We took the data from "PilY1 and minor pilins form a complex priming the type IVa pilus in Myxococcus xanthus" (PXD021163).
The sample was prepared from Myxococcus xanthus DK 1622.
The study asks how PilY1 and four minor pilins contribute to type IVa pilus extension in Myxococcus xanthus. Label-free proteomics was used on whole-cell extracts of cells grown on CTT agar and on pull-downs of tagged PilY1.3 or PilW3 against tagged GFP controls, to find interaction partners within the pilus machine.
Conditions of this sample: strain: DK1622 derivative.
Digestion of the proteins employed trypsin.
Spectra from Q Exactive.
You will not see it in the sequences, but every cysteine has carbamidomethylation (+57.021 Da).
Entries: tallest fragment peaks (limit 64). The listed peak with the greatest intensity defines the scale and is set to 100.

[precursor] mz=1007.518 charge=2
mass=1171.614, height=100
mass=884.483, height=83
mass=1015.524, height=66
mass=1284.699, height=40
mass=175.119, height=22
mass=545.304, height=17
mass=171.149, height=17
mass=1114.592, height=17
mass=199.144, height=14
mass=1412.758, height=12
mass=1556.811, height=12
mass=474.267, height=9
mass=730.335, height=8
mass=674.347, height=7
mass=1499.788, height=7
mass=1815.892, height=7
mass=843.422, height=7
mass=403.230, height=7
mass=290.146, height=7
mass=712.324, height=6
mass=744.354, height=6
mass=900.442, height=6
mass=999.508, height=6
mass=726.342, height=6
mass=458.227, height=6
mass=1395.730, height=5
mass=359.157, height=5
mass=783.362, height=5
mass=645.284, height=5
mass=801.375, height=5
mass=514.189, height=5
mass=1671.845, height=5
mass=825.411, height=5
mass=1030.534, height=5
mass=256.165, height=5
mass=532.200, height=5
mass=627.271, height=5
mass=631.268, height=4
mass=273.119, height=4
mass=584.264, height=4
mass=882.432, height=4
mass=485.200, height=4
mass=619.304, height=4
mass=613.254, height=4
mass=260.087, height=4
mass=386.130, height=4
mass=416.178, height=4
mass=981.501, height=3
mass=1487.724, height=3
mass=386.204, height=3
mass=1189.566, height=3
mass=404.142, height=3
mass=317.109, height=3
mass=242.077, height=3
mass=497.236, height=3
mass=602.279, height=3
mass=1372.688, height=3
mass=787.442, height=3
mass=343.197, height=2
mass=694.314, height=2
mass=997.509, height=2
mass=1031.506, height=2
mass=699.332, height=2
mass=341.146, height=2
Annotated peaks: y1 +R (175.119); y2 +D (290.146); y3 +L (403.230); y4 +A (474.267); y5 +A (545.304); y6 +E (674.347); y8 +PL (884.483); y9 +M (1015.524); y10 +V (1114.592); y11 +G (1171.614); y12 +L (1284.699); y13 +Q (1412.758); y14 +S (1499.788); y15 +G (1556.811); y16 +D (1671.845); y18 +GS (1815.892); b2 +VV (199.144); b3 +G (256.165); b4 +S (343.197); b5 +D (458.227); b7 +GS (602.279); b8 +Q (730.335); b9 +L (843.422); b10 +G (900.442); b11 +V (999.508); y2-NH3 (273.119); y3-NH3 (386.204); y9-H2O (997.509); y13-NH3 (1395.730); b6-H2O (497.236); b7-H2O (584.264); b8-H2O (712.324); b9-H2O (825.411); b10-H2O (882.432); b11-H2O (981.501); a2 (171.149); internal GSD-H2O (242.077); internal GSD (260.087); internal GSDG (317.109); internal VGSD (359.157)
Ranked matches:
* VVGSDGSQLGVMPLEAALDR, 99%
Mods: none
Chemical formula: C85H144N24O30S
Theoretical neutral mass: 2013.0201 Da
Explained intensity: 85%
Bonds covered: 17 of 19
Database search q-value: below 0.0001
Protein's organism: Myxococcus xanthus
Precursor neutral mass: 2013.021 Da
Stretches of unproven order: P13-L14